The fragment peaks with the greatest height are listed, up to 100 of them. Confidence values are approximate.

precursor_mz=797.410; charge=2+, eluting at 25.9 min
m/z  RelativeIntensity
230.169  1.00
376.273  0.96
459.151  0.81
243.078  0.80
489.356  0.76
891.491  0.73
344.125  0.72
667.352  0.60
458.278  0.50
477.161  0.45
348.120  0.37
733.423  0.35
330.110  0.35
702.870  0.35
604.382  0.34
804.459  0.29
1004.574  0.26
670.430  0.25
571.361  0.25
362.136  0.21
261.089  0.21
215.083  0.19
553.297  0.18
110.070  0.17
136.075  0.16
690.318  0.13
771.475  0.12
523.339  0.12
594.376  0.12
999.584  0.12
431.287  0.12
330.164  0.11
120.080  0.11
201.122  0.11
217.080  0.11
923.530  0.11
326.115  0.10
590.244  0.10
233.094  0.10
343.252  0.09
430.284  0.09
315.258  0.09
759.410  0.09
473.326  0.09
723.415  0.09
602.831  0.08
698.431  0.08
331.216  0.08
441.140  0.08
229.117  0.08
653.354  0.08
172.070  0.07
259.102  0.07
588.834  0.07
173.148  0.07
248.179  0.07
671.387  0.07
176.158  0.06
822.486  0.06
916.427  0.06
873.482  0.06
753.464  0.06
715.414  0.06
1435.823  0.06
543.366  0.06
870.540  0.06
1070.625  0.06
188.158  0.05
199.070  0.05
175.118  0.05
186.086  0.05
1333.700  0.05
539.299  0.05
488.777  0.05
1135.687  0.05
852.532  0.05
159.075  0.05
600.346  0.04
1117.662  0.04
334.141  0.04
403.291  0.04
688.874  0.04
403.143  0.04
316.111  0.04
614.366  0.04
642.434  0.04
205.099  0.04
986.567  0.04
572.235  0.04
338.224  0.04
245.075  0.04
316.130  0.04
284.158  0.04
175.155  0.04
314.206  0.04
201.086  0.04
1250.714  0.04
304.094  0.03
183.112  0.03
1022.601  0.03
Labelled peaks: 376.273 -> y_1 +K[+229.1629], 489.356 -> y_2 +I, 604.382 -> y_3 +D, 733.423 -> y_4 +E, 804.459 -> y_5 +A, 891.491 -> y_6 +S, 1004.574 -> y_7 +L, 1117.662 -> y_8 +L, 261.089 -> b_2 +[+42.0106]-SM, 362.136 -> b_3 +T, 477.161 -> b_4 +D, 590.244 -> b_5 +L, 715.414 -> y_4-18, 873.482 -> y_6-18, 986.567 -> y_7-18, 243.078 -> b_2-18, 344.125 -> b_3-18, 459.151 -> b_4-18, 572.235 -> b_5-18, 233.094 -> a_2, 334.141 -> a_3, 159.075 -> int(SA), 183.112 -> int(LS-18), 199.070 -> int(TD-18), 201.086 -> int(AE), 201.122 -> int(LS), 217.080 -> int(TD), 229.117 -> int(DL), 245.075 -> int(ED), 314.206 -> int(LLS), 316.111 -> int(AED), 330.110 -> int(MTD-18), 330.164 -> int(TDL), 348.120 -> int(MTD), 403.143 -> int(SAED), 230.169 -> intact tag
Putative IDs:
1) [+42.0106]-SMTDLLSAEDIK[+229.1629] (confidence 0.99)
PTMs: acetylation on the N-terminus and a TMT 6/10/11-plex tag on K12
Elemental formula: C65[13C]4H117N14[15N]O25S
Theoretical neutral mass: 1592.8170 Da
Matched intensity: 60%
Bond coverage: 10 of 11
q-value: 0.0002
Order not fixed by the main ion series: S1-M2

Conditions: The protease used was trypsin. Fragmentation = HCD.